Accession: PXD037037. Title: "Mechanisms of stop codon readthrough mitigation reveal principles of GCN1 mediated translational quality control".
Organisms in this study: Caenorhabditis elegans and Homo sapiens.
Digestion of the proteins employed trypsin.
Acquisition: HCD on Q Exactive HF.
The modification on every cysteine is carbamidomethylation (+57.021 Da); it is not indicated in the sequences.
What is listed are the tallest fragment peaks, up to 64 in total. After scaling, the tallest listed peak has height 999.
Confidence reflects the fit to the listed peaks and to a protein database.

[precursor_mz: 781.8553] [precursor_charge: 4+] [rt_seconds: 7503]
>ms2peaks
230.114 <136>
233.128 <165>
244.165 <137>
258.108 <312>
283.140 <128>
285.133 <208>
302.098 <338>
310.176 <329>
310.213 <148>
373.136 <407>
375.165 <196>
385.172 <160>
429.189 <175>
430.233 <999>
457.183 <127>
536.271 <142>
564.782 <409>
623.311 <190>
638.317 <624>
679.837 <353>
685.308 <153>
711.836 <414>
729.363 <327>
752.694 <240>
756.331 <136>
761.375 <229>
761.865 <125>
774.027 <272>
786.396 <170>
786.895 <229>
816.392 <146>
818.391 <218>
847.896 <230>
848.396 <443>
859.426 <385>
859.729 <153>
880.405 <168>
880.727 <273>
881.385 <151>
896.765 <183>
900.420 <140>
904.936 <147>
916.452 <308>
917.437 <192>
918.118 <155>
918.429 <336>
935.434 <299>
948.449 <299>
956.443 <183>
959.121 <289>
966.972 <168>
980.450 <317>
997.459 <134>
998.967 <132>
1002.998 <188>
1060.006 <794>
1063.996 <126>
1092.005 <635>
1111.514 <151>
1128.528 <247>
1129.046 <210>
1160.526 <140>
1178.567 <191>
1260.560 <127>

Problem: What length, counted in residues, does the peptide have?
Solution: Length: 28 residues.

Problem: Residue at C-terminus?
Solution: Residue: arginine (R).

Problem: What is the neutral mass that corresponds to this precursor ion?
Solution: From (m/z − 1.00728) × 4 we get 3123.392 Da.

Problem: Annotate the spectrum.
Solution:
- y(7)++, 430.233
- y(9)++, 536.271
- y(10)++, 564.782
- y(11)++, 638.317
- y(12)++, 711.836
- y(13)++, 761.375
- y(14)++, 818.391
- y(16)++, 948.449
- y(17)++, 998.967
- y(19)++, 1092.005
- y(20)++, 1160.526
- y(20)+++, 774.027
- y(23)+++, 880.405
- y(25)+++, 956.443
- b(3), 258.108
- b(4), 373.136
- y(12)-CH4SO++, 679.837
- y(14)-CH4SO++, 786.396
- y(16)-CH4SO++, 916.452
- y(17)-CH4SO++, 966.972
- y(19)-CH4SO++, 1060.006
- a(3), 230.114
- int DAD, 302.098
- int PYN, 375.165
- int GETP, 385.172
- int GDFH, 457.183
- y(14)-CH4SO++ 13C, 786.895

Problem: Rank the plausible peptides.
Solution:
* ADADLGDFHGETPYNVM(+15.99)FGPDICGPTRR, 0.99